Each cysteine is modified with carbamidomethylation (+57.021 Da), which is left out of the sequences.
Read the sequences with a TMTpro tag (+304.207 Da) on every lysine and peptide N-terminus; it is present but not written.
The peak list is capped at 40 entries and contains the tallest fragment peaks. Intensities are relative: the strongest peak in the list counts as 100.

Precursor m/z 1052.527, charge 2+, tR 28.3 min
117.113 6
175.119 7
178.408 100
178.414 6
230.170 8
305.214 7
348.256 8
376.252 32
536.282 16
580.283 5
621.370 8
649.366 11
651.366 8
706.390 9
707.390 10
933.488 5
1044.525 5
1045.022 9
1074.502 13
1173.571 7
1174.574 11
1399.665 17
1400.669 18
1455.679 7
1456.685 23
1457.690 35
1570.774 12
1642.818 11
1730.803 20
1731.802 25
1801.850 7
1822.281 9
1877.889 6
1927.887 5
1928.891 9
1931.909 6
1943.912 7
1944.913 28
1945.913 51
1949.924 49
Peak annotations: y_1 = 175.119, y_5 = 580.283, y_13 = 1455.679, b_1 = 376.252, b_2 = 536.282, b_3 = 649.366, b_4 = 706.390, a_1 = 348.256, a_3 = 621.370, whole tag = 305.214
Top hit: ACLGPEVTTQYGGQYR, fairly high
Molecular formula: C85[13C]7H143N23[15N]2O29S; Intensity explained: 17%; Organism: Homo sapiens; Precursor neutral mass: 2103.039 Da; Cleavage: one end was not made by the enzyme

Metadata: Source organism: Homo sapiens. Experimental condition: strain: HCT116; material: cell lysate; extract: soluble fraction after 48-58 °C heat gradient; multiplexed treatments: water control, O-acetyl-ADP-ribose, ADP-ribose, nicotinamide, NAD, AMP (1 mM each). The peptides result from digestion with trypsin. The peptide ions were fragmented by HCD; the mass spectrometer was Orbitrap Fusion Lumos.